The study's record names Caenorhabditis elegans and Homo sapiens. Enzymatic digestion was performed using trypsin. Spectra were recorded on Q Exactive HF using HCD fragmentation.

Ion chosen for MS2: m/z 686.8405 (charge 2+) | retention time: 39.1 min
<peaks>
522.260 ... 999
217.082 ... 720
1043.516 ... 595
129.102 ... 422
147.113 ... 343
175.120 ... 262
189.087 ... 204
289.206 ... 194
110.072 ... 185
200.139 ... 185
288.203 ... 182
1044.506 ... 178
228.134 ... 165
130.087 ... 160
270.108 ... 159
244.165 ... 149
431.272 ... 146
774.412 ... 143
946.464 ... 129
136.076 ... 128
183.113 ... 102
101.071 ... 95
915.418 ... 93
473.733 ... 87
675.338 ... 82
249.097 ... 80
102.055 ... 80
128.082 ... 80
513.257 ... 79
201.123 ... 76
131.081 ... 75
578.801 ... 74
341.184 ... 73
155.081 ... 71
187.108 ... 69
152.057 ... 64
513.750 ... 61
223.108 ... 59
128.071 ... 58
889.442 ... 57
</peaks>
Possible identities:
1. SEIPGDVEDRQK: confident, 99%
Formula: C56H93N17O23; Calculated mass: 1371.6630 Da; Bonds covered: 8 of 11; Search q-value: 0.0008; Source protein: Innexin-3 (inx-3, Q19746); Protein positions: 85-96; Organism: Caenorhabditis elegans; Observed mass: 1371.666 Da
Labelled peaks:
147.11  y1
431.27  y3
675.34  y5
774.41  y6
889.44  y7
946.46  y8
473.73  y8++
1043.52  y9
522.26  y9++
578.80  y10++
217.08  b2
129.10  y1-H2O
130.09  y1-NH3
513.26  y9-H2O++
513.75  y9-NH3++
189.09  a2
155.08  internal-PG
270.11  internal-PGD
101.07  Imm-Q
102.06  Imm-E